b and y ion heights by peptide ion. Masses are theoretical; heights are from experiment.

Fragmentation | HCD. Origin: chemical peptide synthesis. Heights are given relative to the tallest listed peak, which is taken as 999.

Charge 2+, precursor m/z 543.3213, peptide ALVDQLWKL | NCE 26
132.102 110 y1
185.128 609 b2
260.197 240 y2
284.197 100 b3
446.276 160 y3
451.261 130 y7^2+
507.803 50 y8^2+
559.360 70 y4
640.366 100 b6
687.419 80 y5
802.446 450 y6
826.446 130 b7
901.514 999 y7

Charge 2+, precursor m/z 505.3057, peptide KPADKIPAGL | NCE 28
132.102 50 y1
189.123 100 y2
226.155 120 b2
260.160 40 y3
297.192 30 b3
357.213 859 y4
375.729 80 b7^2+
411.248 400 b8^2+
412.219 310 b4
439.758 260 b9^2+
441.258 999 y9^2+
470.297 80 y5
540.314 50 b5
598.392 50 y6
653.398 340 b6
713.419 90 y7
784.456 230 y8
821.488 50 b8
878.509 20 b9
881.509 639 y9

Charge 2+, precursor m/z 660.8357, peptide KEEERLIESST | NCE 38
120.066 999 y1
207.098 727 y2
258.145 182 b2
294.130 68 y3
336.669 318 b5^2+
393.211 250 b6^2+
423.172 45 y4
449.753 272 b7^2+
514.275 386 b8^2+
516.230 45 b4
557.791 227 b9^2+
601.307 114 b10^2+
672.331 409 b5
785.415 341 b6
805.441 204 y7
898.499 363 b7
934.484 386 y8
1027.542 590 b8
1063.527 818 y9
1114.574 159 b9
1192.569 908 y10
1201.606 68 b10

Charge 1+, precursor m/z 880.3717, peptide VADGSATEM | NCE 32
150.058 266 y1
171.113 948 b2
279.101 544 y2
286.140 999 b3
343.161 531 b4
380.149 759 y3
430.193 974 b5
451.186 164 y4
501.230 645 b6
595.239 126 y6
602.278 367 b7
731.321 303 b8

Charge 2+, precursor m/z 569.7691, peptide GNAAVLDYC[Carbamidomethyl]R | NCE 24
172.072 220 b2
175.119 20 y1
243.109 370 b3
314.146 300 b4
335.150 30 y2
413.214 210 b5
484.237 40 y8^2+
498.213 140 y3
526.298 40 b6
613.240 390 y4
726.324 999 y5
825.392 589 y6
896.429 300 y7
967.467 100 y8

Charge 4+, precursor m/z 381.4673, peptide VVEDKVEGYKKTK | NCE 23
199.144 80 b2
360.885 20 y9^3+
362.721 50 y6^2+
376.255 10 y3
399.228 60 y10^3+
427.243 30 y7^2+
442.242 420 y11^3+
475.265 999 y12^3+
476.777 30 y8^2+
540.824 20 y9^2+
598.338 90 y10^2+
662.859 70 y11^2+

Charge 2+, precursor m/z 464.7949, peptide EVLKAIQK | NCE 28
147.113 889 y1
229.118 370 b2
275.171 190 y2
294.197 80 y5^2+
350.739 320 y6^2+
388.255 110 y3
400.274 180 y7^2+
459.293 410 y4
541.334 90 b5
587.388 480 y5
654.419 170 b6
700.472 999 y6
782.477 290 b7

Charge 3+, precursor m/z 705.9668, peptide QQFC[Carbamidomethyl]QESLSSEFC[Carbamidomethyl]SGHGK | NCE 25
147.113 80 y1
204.134 80 y2
257.124 120 b2
404.193 110 b3
485.247 100 y5
504.714 140 y9^2+
548.230 390 y10^2+
604.772 110 y11^2+
645.277 290 y6
648.288 490 y12^2+
712.809 470 y13^2+
776.838 609 y14^2+
792.346 629 y7
856.854 689 y15^2+
921.388 370 y8
930.388 999 y16^2+
1008.420 300 y9
1095.452 569 y10
1208.536 120 y11
1295.568 120 y12

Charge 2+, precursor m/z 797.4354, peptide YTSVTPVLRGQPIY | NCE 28
182.081 20 y1
265.118 170 b2
295.165 20 y2
352.150 60 b3
392.218 220 y3
451.219 40 b4
509.290 10 b9^2+
521.806 50 y9^2+
552.266 100 b5
572.330 30 y10^2+
601.830 30 b11^2+
650.356 40 b12^2+
706.898 40 b13^2+
733.399 50 y6
846.483 50 y7
945.552 30 y8
1017.573 30 b9
1042.604 999 y9
1074.594 10 b10
1143.652 440 y10
1202.653 240 b11
1242.720 60 y11
1329.753 160 y12